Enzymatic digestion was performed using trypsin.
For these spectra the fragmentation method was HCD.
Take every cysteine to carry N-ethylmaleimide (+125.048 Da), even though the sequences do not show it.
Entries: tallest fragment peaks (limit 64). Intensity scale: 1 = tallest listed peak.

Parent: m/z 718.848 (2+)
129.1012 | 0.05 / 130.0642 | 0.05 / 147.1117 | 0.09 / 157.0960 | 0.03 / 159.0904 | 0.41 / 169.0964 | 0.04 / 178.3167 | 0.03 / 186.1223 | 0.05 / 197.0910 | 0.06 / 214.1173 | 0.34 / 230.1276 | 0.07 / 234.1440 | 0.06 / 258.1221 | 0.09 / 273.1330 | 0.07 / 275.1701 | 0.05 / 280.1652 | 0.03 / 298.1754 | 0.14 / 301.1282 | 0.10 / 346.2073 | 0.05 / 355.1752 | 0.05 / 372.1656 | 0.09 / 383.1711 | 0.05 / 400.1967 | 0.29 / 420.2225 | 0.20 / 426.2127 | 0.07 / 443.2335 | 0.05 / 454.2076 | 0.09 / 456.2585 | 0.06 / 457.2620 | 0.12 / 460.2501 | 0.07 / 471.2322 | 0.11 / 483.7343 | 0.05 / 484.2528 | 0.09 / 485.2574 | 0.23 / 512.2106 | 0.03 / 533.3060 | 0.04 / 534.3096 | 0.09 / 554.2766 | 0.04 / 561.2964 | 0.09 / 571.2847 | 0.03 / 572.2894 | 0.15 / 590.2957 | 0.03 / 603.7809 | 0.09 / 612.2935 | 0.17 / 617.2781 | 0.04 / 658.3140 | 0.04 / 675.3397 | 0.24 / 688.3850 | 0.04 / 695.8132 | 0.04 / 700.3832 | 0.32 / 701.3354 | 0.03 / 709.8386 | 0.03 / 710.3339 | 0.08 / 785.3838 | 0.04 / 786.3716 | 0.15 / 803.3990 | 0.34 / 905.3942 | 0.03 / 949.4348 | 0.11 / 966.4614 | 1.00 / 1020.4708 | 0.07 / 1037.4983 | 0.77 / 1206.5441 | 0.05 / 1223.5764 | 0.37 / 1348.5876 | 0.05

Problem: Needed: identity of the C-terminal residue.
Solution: Lysine, i.e. K.

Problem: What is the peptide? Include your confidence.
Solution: VNWAYQNTNAQK
Est. probability: 99%

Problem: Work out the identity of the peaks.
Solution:
m/z 129.1012: y1-H2O
m/z 147.1117: y1
m/z 159.0904: imm W
m/z 186.1223: a2
m/z 197.0910: b2-NH3
m/z 214.1173: b2
m/z 230.1276: int WA-CO
m/z 258.1221: int WA
m/z 273.1330: int NW-CO
m/z 275.1701: y2
m/z 301.1282: int NW
m/z 346.2073: y3
m/z 372.1656: int NWA
m/z 383.1711: b3-NH3
m/z 400.1967: b3
m/z 454.2076: b4-NH3
m/z 460.2501: y4
m/z 471.2322: b4
m/z 483.7343: y8^2+
m/z 561.2964: y5
m/z 603.7809: y10-NH3^2+
m/z 612.2935: y10^2+
m/z 658.3140: y6-NH3
m/z 675.3397: y6
m/z 709.8386: prec-H2O^2+
m/z 710.3339: prec-NH3^2+
m/z 785.3838: y7-H2O
m/z 786.3716: y7-NH3
m/z 803.3990: y7
m/z 949.4348: y8-NH3
m/z 966.4614: y8
m/z 1020.4708: y9-NH3
m/z 1037.4983: y9
m/z 1206.5441: y10-NH3
m/z 1223.5764: y10

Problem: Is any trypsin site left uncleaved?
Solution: There are none.